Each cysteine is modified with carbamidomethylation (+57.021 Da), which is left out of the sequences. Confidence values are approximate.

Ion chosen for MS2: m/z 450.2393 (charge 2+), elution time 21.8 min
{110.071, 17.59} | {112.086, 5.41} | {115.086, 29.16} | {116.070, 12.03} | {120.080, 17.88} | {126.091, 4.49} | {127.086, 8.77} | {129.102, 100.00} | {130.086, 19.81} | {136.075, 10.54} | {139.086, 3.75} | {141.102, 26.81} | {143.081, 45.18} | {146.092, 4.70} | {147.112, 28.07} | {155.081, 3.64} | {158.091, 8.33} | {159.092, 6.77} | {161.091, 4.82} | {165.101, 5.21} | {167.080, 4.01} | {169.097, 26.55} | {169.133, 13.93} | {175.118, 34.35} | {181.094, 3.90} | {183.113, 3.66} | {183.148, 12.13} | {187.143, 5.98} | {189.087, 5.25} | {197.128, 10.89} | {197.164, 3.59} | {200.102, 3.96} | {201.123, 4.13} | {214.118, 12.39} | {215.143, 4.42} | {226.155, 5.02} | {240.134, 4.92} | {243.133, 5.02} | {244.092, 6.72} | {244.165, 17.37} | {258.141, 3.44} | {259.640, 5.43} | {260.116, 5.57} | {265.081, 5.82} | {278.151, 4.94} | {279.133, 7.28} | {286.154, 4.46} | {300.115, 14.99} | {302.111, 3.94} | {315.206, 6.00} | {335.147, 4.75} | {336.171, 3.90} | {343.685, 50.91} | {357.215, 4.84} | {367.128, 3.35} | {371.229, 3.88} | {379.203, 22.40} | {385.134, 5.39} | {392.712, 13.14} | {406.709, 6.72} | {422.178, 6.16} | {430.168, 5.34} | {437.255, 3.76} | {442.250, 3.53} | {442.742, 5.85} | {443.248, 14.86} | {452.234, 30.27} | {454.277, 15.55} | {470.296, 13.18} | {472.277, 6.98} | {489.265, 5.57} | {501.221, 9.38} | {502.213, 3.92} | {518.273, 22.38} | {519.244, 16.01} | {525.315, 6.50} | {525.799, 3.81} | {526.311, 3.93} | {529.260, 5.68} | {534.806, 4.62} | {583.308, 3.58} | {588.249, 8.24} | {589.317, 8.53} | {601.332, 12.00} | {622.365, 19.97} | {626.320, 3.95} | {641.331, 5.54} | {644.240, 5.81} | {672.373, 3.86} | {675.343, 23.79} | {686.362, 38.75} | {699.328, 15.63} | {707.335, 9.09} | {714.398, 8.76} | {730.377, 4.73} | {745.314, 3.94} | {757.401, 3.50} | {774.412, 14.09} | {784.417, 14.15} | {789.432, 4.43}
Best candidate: AAAPAPM[+15.9949]VR
Probability: 98%
Modified residues: oxidation on M7
Backbone bonds with an ion: 4 of 8
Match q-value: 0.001
Source protein: INO80 complex subunit B (INO80B, Q9C086)
Measured neutral mass: 898.464 Da
Order taken from the database: P4-A5, P6-V8
Explained peaks:
| m/z | ion |
|---|---|
| 112.086 | imm. R-NH3 |
| 115.086 | a2 |
| 143.081 | b2 |
| 158.091 | y1-NH3 |
| 175.118 | y1 |
| 214.118 | b3 |
| 240.134 | AAP internal |
| 259.640 | y4^2 |
| 343.685 | y6^2 |
| 379.203 | y7^2 |
| 454.277 | y4-CH4SO |
| 518.273 | y4 |
| 525.315 | y5-CH4SO |
| 622.365 | y6-CH4SO |
| 686.362 | y6 |
| 757.401 | y7 |

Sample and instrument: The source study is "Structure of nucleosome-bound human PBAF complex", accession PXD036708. The sample derives from Homo sapiens. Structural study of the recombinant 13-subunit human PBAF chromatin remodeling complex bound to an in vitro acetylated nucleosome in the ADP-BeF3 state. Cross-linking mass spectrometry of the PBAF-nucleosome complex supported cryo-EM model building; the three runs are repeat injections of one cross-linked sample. Conditions of this sample: strain: Expi293F; material: purified recombinant PBAF complex bound to acetylated nucleosome; treatment: DSS cross-linking with ADP-BeF3. Digestion enzyme: trypsin. Mass spectrometer Q Exactive, fragmentation HCD.